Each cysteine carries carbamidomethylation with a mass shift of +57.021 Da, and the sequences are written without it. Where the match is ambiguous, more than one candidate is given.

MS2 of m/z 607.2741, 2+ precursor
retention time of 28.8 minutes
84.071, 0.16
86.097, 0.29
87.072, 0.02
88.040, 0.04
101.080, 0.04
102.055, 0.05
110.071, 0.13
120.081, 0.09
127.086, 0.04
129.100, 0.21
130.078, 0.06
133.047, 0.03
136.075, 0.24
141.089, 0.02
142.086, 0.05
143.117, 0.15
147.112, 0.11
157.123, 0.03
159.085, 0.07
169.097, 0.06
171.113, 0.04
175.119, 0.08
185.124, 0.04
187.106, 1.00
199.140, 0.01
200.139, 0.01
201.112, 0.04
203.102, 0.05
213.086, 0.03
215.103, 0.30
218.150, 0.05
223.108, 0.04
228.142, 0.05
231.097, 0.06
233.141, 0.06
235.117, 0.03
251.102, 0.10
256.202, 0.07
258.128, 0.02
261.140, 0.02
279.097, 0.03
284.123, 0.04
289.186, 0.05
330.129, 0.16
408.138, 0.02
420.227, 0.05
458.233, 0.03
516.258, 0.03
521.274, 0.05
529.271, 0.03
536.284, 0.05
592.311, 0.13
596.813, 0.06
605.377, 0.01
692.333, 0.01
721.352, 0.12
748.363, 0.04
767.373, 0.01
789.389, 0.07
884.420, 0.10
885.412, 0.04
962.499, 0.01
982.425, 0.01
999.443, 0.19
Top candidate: DVDYEATMAAK
Conf.: near certain
Next best: -
Monoisotopic mass: 1212.5333 Da; Intensity explained: 53%; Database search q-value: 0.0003; Order taken from the database: D1-V2
Annotation: 147.112 y1 +K, 218.150 y2 +A, 289.186 y3 +A, 420.227 y4 +M, 521.274 y5 +T, 261.140 y5++, 592.311 y6 +A, 721.352 y7 +E, 884.420 y8 +Y, 999.443 y9 +D, 215.103 b2 +DV, 330.129 b3 +D, 200.139 y2-H2O, 982.425 y9-NH3, 88.040 a1, 187.106 a2, 251.102 DY-CO internal, 279.097 DY internal, 408.138 DYE internal, 102.055 imm. E, 136.075 imm. Y

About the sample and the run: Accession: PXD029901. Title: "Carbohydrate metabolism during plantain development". Derived from Musa AAB Group. Sample details: material: fruit pulp; extract: phenol extraction, ammonium acetate precipitation, tryptic digest. Protease for the digest: trypsin. Source instrument: Q Exactive.